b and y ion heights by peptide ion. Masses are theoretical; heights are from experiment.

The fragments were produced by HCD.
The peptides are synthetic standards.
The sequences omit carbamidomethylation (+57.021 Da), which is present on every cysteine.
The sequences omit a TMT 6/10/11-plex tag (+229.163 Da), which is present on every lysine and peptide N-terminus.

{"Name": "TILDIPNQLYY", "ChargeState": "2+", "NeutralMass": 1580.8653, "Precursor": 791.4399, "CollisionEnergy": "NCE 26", "masses": [345.145,444.302,557.386,672.413,785.497,797.383,996.593,1124.651,1237.735], "heights": [120,10,20,160,999,80,60,150,160], "annotation": ["y(2)","b(2)","b(3)","b(4)","b(5)","y(6)","b(7)","b(8)","b(9)"]}

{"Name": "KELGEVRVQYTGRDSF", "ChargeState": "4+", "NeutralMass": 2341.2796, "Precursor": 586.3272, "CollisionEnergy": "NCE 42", "masses": [166.086,253.118,294.218,358.739,368.145,415.281,424.268,443.792,457.290,499.977,508.313,554.331,557.847,581.268,587.428,588.014,607.021,635.898,664.341,682.315,685.432,749.461,757.373,813.915,845.379,878.437,973.437,1072.506], "heights": [320,120,110,390,20,200,100,290,20,110,999,40,190,130,50,50,90,30,270,230,30,30,40,60,220,30,100,100], "annotation": ["y(1)","y(2)","b(1)²⁺","b(2)²⁺","y(3)","b(3)²⁺","b(7)³⁺","b(4)²⁺","b(8)³⁺","b(9)³⁺","b(5)²⁺","b(10)³⁺","b(6)²⁺","y(5)","b(1)","b(11)³⁺","b(12)³⁺","b(7)²⁺","y(11)²⁺","y(6)","b(8)²⁺","b(9)²⁺","y(13)²⁺","y(14)²⁺","y(7)","y(15)²⁺","y(8)","y(9)"]}

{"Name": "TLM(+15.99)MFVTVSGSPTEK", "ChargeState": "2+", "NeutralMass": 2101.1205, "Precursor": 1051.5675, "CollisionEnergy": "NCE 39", "masses": [331.218,376.276,444.302,505.318,591.337,606.366,703.419,722.378,790.451,847.472,869.446,934.504,968.515,1033.573,1069.562,1134.620,1233.689,1380.757], "heights": [739,999,609,250,230,70,879,160,190,260,130,500,50,180,60,220,90,40], "annotation": ["b(1)","y(1)","b(2)","y(2)","b(3)","y(3)","y(4)","b(4)","y(5)","y(6)","b(5)","y(7)","b(6)","y(8)","b(7)","y(9)","y(10)","y(11)"]}